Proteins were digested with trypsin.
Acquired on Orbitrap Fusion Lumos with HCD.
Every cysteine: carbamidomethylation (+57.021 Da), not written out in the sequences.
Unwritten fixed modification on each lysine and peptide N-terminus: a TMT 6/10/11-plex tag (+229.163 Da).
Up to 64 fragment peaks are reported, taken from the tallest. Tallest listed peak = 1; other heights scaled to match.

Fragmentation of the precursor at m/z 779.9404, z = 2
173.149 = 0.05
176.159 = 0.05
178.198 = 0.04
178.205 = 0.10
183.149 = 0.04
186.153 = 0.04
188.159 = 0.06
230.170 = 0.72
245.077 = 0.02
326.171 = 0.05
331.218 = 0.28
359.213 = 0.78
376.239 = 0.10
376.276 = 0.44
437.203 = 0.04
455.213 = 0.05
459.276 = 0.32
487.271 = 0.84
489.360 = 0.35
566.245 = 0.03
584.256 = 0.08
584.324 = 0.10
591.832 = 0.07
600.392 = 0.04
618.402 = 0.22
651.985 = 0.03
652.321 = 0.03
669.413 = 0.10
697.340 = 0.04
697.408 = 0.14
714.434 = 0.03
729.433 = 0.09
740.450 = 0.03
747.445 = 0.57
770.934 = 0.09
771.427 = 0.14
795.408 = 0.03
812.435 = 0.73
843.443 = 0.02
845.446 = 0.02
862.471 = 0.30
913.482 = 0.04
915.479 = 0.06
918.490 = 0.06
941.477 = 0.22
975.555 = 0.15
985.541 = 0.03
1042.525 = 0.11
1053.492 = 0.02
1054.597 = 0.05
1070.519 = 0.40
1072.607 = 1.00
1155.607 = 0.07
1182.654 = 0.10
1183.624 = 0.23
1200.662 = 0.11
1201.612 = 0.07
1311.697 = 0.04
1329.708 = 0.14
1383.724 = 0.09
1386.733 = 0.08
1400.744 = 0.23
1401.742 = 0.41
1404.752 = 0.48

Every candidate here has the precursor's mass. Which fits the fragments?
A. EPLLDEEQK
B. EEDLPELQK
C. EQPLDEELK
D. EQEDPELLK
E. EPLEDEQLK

C fits best.

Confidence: 99%
Fragment matches:
intact tag	230.170
int(DE)	245.077
int(PLD)	326.171
a1	331.218
b1	359.213
y1	376.276
int(PLDE)	455.213
a2	459.276
b2	487.271
y2	489.360
int(PLDEE)	584.256
b3	584.324
y8-H2O(2+)	591.832
y3-H2O	600.392
y3	618.402
a4	669.413
int(PLDEEL)	697.340
b4	697.408
y4-H2O	729.433
y4	747.445
prec-H2O(2+)	770.934
prec-NH3(2+)	771.427
b5-NH3	795.408
b5	812.435
y5-NH3	845.446
y5	862.471
a6	913.482
b6	941.477
y6	975.555
a7	1042.525
b7-NH3	1053.492
y7-H2O	1054.597
b7	1070.519
y7	1072.607
y8-H2O	1182.654
y8	1200.662